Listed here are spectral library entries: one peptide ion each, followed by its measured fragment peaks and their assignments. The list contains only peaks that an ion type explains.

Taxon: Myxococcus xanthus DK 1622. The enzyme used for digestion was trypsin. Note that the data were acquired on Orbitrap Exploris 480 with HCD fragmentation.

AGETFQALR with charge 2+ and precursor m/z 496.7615
258.110	21	b_3
270.109	9	internal GET-H2O
288.119	10	internal GET
288.203	22	y_2
309.174	6	y_5-NH3++
317.687	8	y_5++
341.147	6	b_4-H2O
359.157	9	b_4
359.244	36	y_3
368.212	5	y_6++
377.182	6	internal TFQ
452.237	18	y_8-H2O++
487.300	72	y_4
634.368	76	y_5
735.415	100	y_6
846.450	11	y_7-H2O
847.438	6	y_7-NH3
864.458	21	y_7
921.479	25	y_8
Est. probability: 0.99

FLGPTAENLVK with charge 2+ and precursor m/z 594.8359
256.132	5	internal GPT
261.160	22	b_2
318.183	8	b_3
341.257	8	y_3-H2O
378.717	7	y_7-H2O++
436.249	35	y_8++
455.753	14	y_9-H2O++
464.759	14	y_9++
473.309	8	y_4
602.349	7	y_5
673.387	15	y_6
774.436	21	y_7
871.490	22	y_8
910.501	4	y_9-H2O
928.515	100	y_9
1041.603	8	y_10
Est. probability: 0.99

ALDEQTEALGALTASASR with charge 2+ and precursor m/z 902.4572
258.109	2	internal EQ
262.152	6	y_2
300.156	16	b_3
302.133	3	internal TEA
333.189	7	y_3
341.144	3	internal EQT-H2O
359.158	3	internal EQT
401.205	3	a_4
420.221	14	y_4
429.198	9	b_4
491.256	12	y_5
539.251	3	b_5-H2O
557.257	9	b_5
592.306	24	y_6
640.301	5	b_6-H2O
641.283	3	b_6-NH3
658.306	8	b_6
679.363	2	y_14-H2O++
705.390	22	y_7
769.338	4	b_7-H2O
770.329	4	b_7-NH3
776.428	17	y_8
787.344	9	b_7
833.448	100	y_9
858.384	13	b_8
893.455	15	precursor-H2O++
893.950	22	precursor-NH3++
946.533	42	y_10
953.458	5	b_9-H2O
954.449	3	b_9-NH3
971.477	6	b_9
1017.570	41	y_11
1028.495	3	b_10
1099.531	4	b_11
1128.608	3	y_12-H2O
1146.616	39	y_12
1247.657	39	y_13
1358.701	4	y_14-NH3
1375.723	12	y_14
1504.763	3	y_15
1619.776	4	y_16
Est. probability: 0.99

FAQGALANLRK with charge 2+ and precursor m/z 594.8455
257.125	5	internal AQG
303.215	6	y_2
347.170	22	b_3
376.199	5	a_4
404.199	6	b_4
421.768	5	y_8++
477.282	65	y_9-NH3++
485.797	42	y_9++
513.314	6	y_4-NH3
521.313	30	y_10++
530.345	16	y_4
588.326	10	b_6
601.379	41	y_5
714.460	52	y_6
773.406	7	b_8
785.506	20	y_7
842.525	100	y_8
953.566	11	y_9-NH3
970.584	30	y_9
1041.624	9	y_10
1042.589	6	b_10
Est. probability: 0.99

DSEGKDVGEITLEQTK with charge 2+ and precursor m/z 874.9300
258.107	3	internal EQ
297.156	5	internal EGK-H2O
301.151	4	internal GKD
314.098	14	b_3-H2O
315.166	6	internal EGK
332.109	6	b_3
344.182	2	internal EIT
358.208	10	y_3-H2O
359.194	13	y_3-NH3
371.118	5	b_4-H2O
376.219	24	y_3
389.131	11	b_4
400.217	6	internal GKDV
430.192	2	internal EGKD
472.241	2	internal TLEQ
487.252	7	y_4-H2O
499.212	6	b_5-H2O
505.261	32	y_4
517.226	16	b_5
557.256	7	b_11-H2O++
613.803	4	b_12-H2O++
614.236	10	b_6-H2O
618.347	17	y_5
632.253	46	b_6
680.867	19	y_12++
687.323	3	b_13++
700.369	3	y_13-H2O++
703.325	9	a_7
709.380	51	y_13++
713.310	6	b_7-H2O
719.393	38	y_6
731.321	50	b_7
764.897	8	y_14-H2O++
773.901	21	y_14++
788.342	7	b_8
801.881	5	b_15++
808.411	3	y_15-H2O++
817.417	44	y_15++
832.479	25	y_7
865.927	54	precursor-H2O++
866.422	64	precursor-NH3++
889.394	2	a_9
917.388	16	b_9
961.520	13	y_8
1000.523	4	y_9-H2O
1002.474	3	a_10
1012.461	3	b_10-H2O
1013.450	2	b_10-NH3
1018.542	100	y_9
1030.468	20	b_10
1117.609	40	y_10
1131.520	12	b_11
1214.636	3	y_11-H2O
1226.583	4	b_12-H2O
1232.638	83	y_11
1244.600	12	b_12
1355.628	3	b_13-H2O
1360.725	7	y_12
1373.650	16	b_13
1417.761	11	y_13
1483.691	2	b_14-H2O
1484.690	2	b_14-H2O iso1
1501.699	8	b_14
1585.731	2	b_15-NH3
1602.748	5	b_15
Est. probability: 0.99

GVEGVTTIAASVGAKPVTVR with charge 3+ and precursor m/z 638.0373
268.131	4	b_3-H2O
286.139	18	b_3
298.177	6	internal PVT
315.166	5	a_4
343.160	19	b_4
414.234	18	a_5
442.231	9	b_5
507.312	6	y_10++
542.830	13	y_11++
571.358	22	y_5
578.347	44	y_12++
634.890	34	y_13++
685.413	31	y_14++
726.930	7	y_15-H2O++
735.936	100	y_15++
770.485	10	y_7
785.473	24	y_16++
813.979	44	y_17++
827.512	45	y_8
878.502	40	y_18++
926.577	15	y_9
1013.619	25	y_10
1084.651	23	y_11
1155.682	27	y_12
Est. probability: 0.90